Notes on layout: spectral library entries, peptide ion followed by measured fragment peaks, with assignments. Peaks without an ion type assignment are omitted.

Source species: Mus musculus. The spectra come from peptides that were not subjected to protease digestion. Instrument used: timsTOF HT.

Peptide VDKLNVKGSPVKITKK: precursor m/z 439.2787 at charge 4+
300.71[20] y5-NH3 2+; 357.21[19] internal DKL; 358.24[54] y3-H2O; 376.26[52] y3; 407.29[19] y7 2+;
456.29[21] b4; 471.25[33] internal DKLN; 489.34[58] y4; 534.84[23] y10-NH3 2+; 543.36[78] y10 2+;
552.35[56] y15 3+; 570.32[100] b5; 599.42[23] y5-H2O; 617.43[88] y5; 649.91[19] y12 2+;
706.47[28] y13 2+; 900.59[28] y8
Assignment confidence: 99%

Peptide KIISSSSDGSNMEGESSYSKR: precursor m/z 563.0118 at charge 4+
303.21[9] y2; 327.27[9] a3; 337.25[8] b3-H2O; 355.27[45] b3; 364.19[9] y6 2+;
390.25[29] y3; 424.29[11] b4-H2O; 428.71[9] y7 2+; 442.30[24] b4; 457.22[43] y8 2+;
501.34[20] a5; 511.32[43] b5-H2O; 512.74[61] y9-H2O 2+; 513.23[9] y9-NH3 2+; 521.74[100] y9 2+;
529.34[56] b5; 553.31[26] y4; 558.52[10] parent-H2O 4+; 587.26[88] y10 2+; 598.36[61] b6-H2O;
616.37[78] b6; 635.77[26] y11-NH3 2+; 640.34[34] y5; 644.29[88] y11 2+; 685.39[12] b7-H2O;
687.80[63] y12 2+; 703.40[38] b7; 707.80[32] y13-NH3 2+; 709.37[11] y6-H2O; 716.31[74] y13 2+;
727.38[50] y6; 765.32[34] y14-NH3 2+; 773.83[43] y14 2+; 817.34[12] y15 2+; 818.43[25] b8;
875.45[13] b9; 913.43[71] y8; 939.39[12] y18-NH3 2+; 944.47[20] b10-H2O; 962.49[11] b10
Assignment confidence: 99%

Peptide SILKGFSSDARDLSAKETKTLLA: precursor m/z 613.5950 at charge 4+
499.32[32] b5; 506.30[85] y14 3+; 506.63[100] y14 3+ isotope; 639.33[17] b12 2+; 646.41[41] y6;
670.69[29] y19 3+; 712.71[24] b20 3+; 713.38[85] y20 3+; 730.38[26] b14-H2O 2+; 739.38[22] b14 2+;
750.41[43] b21 3+; 750.42[19] y14-NH3 2+; 757.44[18] y7-H2O; 766.38[20] b15-NH3 2+; 774.91[50] b15 2+;
775.46[58] y7; 859.97[23] y16 2+; 903.48[16] b17 2+; 935.49[21] b9; 936.49[24] b9 isotope;
1005.53[28] y19 2+
Assignment confidence: 99%

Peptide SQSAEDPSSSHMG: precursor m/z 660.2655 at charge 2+
216.10[9] b2; 303.13[27] b3; 351.65[3] y7 2+; 356.16[16] b4-H2O; 357.14[7] b4-NH3;
359.16[3] internal PSSS; 403.15[13] internal SAED; 431.17[3] y4; 485.20[11] b5-H2O; 503.21[12] b5;
548.22[6] b11-H2O 2+; 552.71[3] y11 2+; 600.22[8] b6-H2O; 601.21[6] b6-NH3; 605.24[3] y6;
613.75[4] b12-H2O 2+; 618.24[23] b6; 627.26[6] internal PSSSHM; 651.75[10] parent-NH3 2+; 702.29[100] y7;
817.32[29] y8; 946.36[16] y9; 959.37[3] b10-NH3; 1017.39[14] y10; 1104.43[29] y11
Assignment confidence: 99%